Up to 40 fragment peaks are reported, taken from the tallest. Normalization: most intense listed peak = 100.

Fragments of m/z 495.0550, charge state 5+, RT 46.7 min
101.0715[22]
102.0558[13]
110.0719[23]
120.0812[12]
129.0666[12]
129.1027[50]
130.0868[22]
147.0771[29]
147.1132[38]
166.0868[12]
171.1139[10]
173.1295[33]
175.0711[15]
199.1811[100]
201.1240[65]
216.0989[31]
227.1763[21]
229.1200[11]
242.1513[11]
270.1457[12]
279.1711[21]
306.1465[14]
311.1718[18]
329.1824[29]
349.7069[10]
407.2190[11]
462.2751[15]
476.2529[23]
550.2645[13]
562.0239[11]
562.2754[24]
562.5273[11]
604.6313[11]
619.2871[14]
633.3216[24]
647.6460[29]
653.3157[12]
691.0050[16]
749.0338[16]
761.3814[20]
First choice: IISSIEQKEESKGNDDHVAMIK (0.90)
Formula: C104H175N29O38S
Bond coverage: 8 of 21
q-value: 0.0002
Protein: 14-3-3 domain-containing protein (AXG93_1130s1190, A0A176VJA6)
Protein positions: 68-89
Neutral mass: 2470.239 Da
Order not shown by the fragments: E6-K12, G13-D15, H17-V18, A19-I21
Matched peaks:
101.0715[22] (Imm-Q)
102.0558[13] (Imm-E)
110.0719[23] (Imm-H)
120.0812[12] (?)
129.0666[12] (?)
129.1027[50] (y1-H2O)
130.0868[22] (y1-NH3)
147.0771[29] (?)
147.1132[38] (y1)
166.0868[12] (?)
171.1139[10] (?)
173.1295[33] (?)
175.0711[15] (?)
199.1811[100] (a2)
201.1240[65] (?)
216.0989[31] (?)
227.1763[21] (b2)
229.1200[11] (?)
242.1513[11] (?)
270.1457[12] (?)
279.1711[21] (?)
306.1465[14] (?)
311.1718[18] (?)
329.1824[29] (?)
349.7069[10] (y6²⁺)
407.2190[11] (y7²⁺)
462.2751[15] (y4)
476.2529[23] (?)
550.2645[13] (y10²⁺)
562.0239[11] (?)
562.2754[24] (?)
562.5273[11] (?)
604.6313[11] (?)
619.2871[14] (?)
633.3216[24] (?)
647.6460[29] (?)
653.3157[12] (y17³⁺)
691.0050[16] (y18³⁺)
749.0338[16] (y20³⁺)
761.3814[20] (?)

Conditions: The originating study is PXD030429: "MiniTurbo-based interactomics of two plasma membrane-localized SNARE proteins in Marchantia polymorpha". Sample species: Marchantia polymorpha. Cleavage enzyme: trypsin. For these measurements the instrument was Q Exactive and fragmentation was done by HCD.